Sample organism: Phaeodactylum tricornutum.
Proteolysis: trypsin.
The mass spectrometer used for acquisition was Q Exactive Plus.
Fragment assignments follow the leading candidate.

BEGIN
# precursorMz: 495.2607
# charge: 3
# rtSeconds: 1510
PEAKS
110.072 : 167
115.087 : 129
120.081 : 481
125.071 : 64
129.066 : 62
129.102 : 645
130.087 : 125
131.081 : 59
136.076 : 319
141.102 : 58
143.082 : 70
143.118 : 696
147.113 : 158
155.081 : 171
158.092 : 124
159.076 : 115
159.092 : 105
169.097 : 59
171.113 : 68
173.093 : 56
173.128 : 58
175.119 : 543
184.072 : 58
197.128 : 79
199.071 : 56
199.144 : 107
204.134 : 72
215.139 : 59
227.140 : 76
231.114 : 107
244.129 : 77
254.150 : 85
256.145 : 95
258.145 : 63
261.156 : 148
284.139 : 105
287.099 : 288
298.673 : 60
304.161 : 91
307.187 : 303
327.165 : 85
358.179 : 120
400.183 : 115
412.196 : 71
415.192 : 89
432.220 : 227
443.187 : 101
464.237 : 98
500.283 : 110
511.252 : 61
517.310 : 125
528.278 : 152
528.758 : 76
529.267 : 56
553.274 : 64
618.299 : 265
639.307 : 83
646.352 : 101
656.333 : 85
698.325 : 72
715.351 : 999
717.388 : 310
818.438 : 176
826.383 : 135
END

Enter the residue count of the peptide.
The peptide has 11 residues.

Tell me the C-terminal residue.
Arginine, R.

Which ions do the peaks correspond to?
- 141.102: b2-H2O^2+
- 143.118: a1
- 158.092: y1-NH3
- 159.092: imm(W)
- 171.113: b1
- 175.119: y1
- 304.161: y2
- 358.179: y5^2+
- 412.196: QPW internal
- 415.192: y3-NH3
- 432.220: y3
- 500.283: a4
- 511.252: b4-NH3
- 528.278: b4
- 618.299: y4
- 698.325: y5-NH3
- 715.351: y5
- 826.383: y6-NH3

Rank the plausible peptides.
[Carbamidomethyl]-IKNDIQPWQER
Probability correct: 85%
Next best: anything else (15%)

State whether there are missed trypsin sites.
1 found, after K2.

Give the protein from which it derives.
Photosystem II CP43 reaction center protein (psbC, A0A6B9XQU0), residues 378 to 388.

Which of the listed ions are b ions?
b1 and b4.